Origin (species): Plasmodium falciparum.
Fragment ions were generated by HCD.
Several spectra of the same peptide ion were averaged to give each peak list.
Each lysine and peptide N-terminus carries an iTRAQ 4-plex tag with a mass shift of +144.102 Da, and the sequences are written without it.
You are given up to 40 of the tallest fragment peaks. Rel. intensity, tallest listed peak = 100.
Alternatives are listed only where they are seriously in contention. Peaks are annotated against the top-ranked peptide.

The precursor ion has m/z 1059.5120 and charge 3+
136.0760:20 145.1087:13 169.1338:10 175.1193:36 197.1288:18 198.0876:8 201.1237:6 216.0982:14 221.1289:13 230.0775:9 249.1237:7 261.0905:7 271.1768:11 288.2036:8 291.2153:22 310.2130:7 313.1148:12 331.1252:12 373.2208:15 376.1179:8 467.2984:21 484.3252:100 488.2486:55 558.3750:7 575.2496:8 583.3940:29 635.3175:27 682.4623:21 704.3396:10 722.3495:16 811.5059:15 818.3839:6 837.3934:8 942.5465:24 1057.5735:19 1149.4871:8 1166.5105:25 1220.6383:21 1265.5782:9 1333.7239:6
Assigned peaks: 175.1193 y1 +R, 288.2036 y2 +L, 484.3252 y4 +PV, 583.3940 y5 +V, 682.4623 y6 +V, 811.5059 y7 +E, 942.5465 y8 +M, 1057.5735 y9 +D, 1220.6383 y10 +Y, 1333.7239 y11 +L, 373.2208 b2 +ID, 488.2486 b3 +D, 635.3175 b4 +F, 722.3495 b5 +S, 1166.5105 b9, 1265.5782 b10 +V, 271.1768 y2-NH3, 467.2984 y4-NH3, 704.3396 b5-H2O, 818.3839 b6-H2O, 1149.4871 b9-NH3, 169.1338 internal-VP-CO, 197.1288 internal-VP, 198.0876 internal-NT-H2O, 201.1237 internal-VT, 216.0982 internal-NT, 221.1289 internal-TF-CO, 230.0775 internal-ND, 249.1237 internal-TF, 261.0905 internal-ME, 310.2130 internal-PVL, 313.1148 internal-TND-H2O, 331.1252 internal-TND, 376.1179 internal-DME, 136.0760 imm(Y), 145.1087 intact tag
Match: IDDFSNTNDVTFDNTLYDMEVVPVLR
Confidence: 99%
Mods: only the fixed ones | Matched intensity: 94% | Bond coverage: 16 of 25 | Order not fixed by the main ion series: I1-D2, N6-D9, T11-T15, P23-V24